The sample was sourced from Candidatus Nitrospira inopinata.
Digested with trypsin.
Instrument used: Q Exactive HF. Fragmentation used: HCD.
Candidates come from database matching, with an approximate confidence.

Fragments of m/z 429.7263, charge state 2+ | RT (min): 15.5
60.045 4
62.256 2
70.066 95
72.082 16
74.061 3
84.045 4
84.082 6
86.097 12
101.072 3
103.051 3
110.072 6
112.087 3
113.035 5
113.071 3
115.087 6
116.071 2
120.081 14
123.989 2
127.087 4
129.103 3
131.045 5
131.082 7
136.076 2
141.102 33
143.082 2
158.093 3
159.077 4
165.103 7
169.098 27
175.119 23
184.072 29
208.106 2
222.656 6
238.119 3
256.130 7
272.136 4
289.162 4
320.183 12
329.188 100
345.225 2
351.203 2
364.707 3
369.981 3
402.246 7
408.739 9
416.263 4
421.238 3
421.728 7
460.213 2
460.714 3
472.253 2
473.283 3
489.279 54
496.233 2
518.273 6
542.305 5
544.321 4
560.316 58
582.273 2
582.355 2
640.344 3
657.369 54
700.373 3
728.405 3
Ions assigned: 175.119 (y1), 289.162 (y2), 402.246 (y3), 489.279 (y4), 560.316 (y5), 657.369 (y6), 329.188 (y6++), 728.405 (y7), 364.707 (y7++), 131.045 (b1), 158.093 (y1-NH3), 272.136 (y2-NH3), 472.253 (y4-NH3), 542.305 (y5-H2O), 640.344 (y6-NH3), 320.183 (y6-H2O++), 184.072 (b2-H2O), 103.051 (a1), 131.082 (internal AS-CO), 141.102 (internal AP-CO), 159.077 (internal AS), 169.098 (internal AP), 238.119 (internal PAS-H2O), 256.130 (internal PAS), 60.045 (imm. S), 70.066 (imm. P), 86.097 (imm. L/I), 112.087 (imm. R-NH3)
Possible peptides: {"(carb)-SAPASINR": "strong"}
Modified residues: carbamylation on the N-terminus; Chemical formula: C34H59N13O13; Precursor error: +2.9 ppm; Matched intensity: 78%; Backbone bonds with an ion: 7 of 7; Organism: Candidatus Nitrospira; Neutral mass: 857.438 Da; Residues the ladder does not order: none